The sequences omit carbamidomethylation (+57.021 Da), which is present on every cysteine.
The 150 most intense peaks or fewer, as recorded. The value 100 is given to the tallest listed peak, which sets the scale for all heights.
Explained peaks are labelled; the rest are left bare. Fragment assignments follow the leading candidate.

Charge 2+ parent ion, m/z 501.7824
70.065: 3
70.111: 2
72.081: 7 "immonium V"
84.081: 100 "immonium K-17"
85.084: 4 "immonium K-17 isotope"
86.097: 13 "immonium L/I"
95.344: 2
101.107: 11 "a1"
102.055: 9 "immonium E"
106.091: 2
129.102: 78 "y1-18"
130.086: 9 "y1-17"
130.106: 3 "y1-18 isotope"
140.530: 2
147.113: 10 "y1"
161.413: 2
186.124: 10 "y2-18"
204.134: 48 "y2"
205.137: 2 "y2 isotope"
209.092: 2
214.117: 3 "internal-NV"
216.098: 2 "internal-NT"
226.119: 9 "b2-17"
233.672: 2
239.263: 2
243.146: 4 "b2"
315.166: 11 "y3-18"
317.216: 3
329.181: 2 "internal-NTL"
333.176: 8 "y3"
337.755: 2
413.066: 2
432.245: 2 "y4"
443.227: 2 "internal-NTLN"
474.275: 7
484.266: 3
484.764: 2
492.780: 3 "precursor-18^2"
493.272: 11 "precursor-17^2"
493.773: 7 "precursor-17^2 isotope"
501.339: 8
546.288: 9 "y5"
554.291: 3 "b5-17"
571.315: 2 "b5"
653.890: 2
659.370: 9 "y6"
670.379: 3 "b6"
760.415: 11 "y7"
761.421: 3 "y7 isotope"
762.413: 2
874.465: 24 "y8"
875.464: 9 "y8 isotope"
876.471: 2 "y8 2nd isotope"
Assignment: KNTLNVEGK
Assignment confidence: secure
Modifications: none; Calculated mass: 1001.5506 Da; Protein: Lipoprotein (F7218_01875, A0A7K1NZ10); Species: Helicobacter pylori; Precursor neutral mass: 1001.550 Da; Residues whose order the peaks leave open: none

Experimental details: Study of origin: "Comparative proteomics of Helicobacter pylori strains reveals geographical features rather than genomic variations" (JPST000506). Sample details: organism: Helicobacter pylori. Proteins were subjected to digestion with trypsin.